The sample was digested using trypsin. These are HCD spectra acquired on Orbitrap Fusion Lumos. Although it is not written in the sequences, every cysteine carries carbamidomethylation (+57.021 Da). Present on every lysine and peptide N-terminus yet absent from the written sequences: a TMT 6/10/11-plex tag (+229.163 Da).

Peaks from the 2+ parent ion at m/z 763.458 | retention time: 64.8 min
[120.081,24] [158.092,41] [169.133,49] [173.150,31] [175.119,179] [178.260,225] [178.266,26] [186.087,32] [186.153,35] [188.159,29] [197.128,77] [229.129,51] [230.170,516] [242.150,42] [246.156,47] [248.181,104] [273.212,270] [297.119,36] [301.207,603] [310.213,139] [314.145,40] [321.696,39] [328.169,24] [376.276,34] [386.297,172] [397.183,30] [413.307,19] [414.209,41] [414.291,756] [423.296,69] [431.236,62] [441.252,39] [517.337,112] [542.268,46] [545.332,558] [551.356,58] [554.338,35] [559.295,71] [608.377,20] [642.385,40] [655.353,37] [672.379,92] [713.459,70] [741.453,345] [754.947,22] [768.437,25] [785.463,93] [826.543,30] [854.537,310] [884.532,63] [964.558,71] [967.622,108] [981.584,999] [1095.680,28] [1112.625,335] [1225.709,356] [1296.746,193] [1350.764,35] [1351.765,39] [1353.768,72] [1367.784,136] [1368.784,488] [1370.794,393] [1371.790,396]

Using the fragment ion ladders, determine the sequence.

Given a precursor m/z of 763.458 and a charge of 2+, the neutral mass equals 1524.901 Da.

y ions: C-terminus first, starting mass water plus a proton (19.018):
y1 175.119: +156.101 = R
y2 246.156: +71.037 = A
y4 431.236: +185.080 = a gap (could be A + N, or G + Q, in either order)
y5 559.295: +128.059 = Q
y6 672.379: +113.084 = L/I
y7 785.463: +113.084 = L/I
y8 884.532: +99.069 = V
y9 981.584: +97.052 = P
y10 1112.625: +131.041 = M
y11 1225.709: +113.084 = L/I
Remainder from the last y ion to MH+: 300.20 = A with the terminal +229.16

We read the b series from the N-terminus, starting from a proton (1.007):
b1 301.207: +300.200 = A with the terminal +229.16
b2 414.291: +113.084 = L/I
b3 545.332: +131.041 = M
b4 642.385: +97.053 = P
b5 741.453: +99.068 = V
b6 854.537: +113.084 = L/I
b7 967.622: +113.085 = L/I
b8 1095.680: +128.058 = Q

Reading, N- to C-terminus: ALMPVLLQ[gap 185.080]AR (unresolved stretches are given as masses). Any L could be I.

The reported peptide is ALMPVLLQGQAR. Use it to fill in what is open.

185.080 Da is GQ, whose residues add up to 185.080.
The whole peptide comes to 1524.901 Da, against 1524.901 measured.

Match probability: 0.99
Peak assignments:
y1+: 175.12
y2+: 246.16
y4+: 431.24
y5+: 559.30
y6+: 672.38
y7+: 785.46
y8+: 884.53
y9+: 981.58
y10+: 1112.63
y11+: 1225.71
b1+: 301.21
b2+: 414.29
b3+: 545.33
b4+: 642.39
b5+: 741.45
b6+: 854.54
b7+: 967.62
b8+: 1095.68
y1-NH3+: 158.09
y2-NH3+: 229.13
y4-NH3+: 414.21
y5-NH3+: 542.27
y6-NH3+: 655.35
y7-NH3+: 768.44
y9-NH3+: 964.56
a1+: 273.21
a2+: 386.30
a3+: 517.34
a5+: 713.46
a6+: 826.54
parent-NH3++: 754.95
int(PV-CO): 169.13
int(QG): 186.09
int(PV): 197.13
int(LQ): 242.15
int(PVL): 310.21
int(QGQ): 314.15
int(MPV): 328.17
int(PVLL): 423.30
int(LMPV): 441.25
int(PVLLQ): 551.36
int(PVLLQG): 608.38
intact tag: 230.17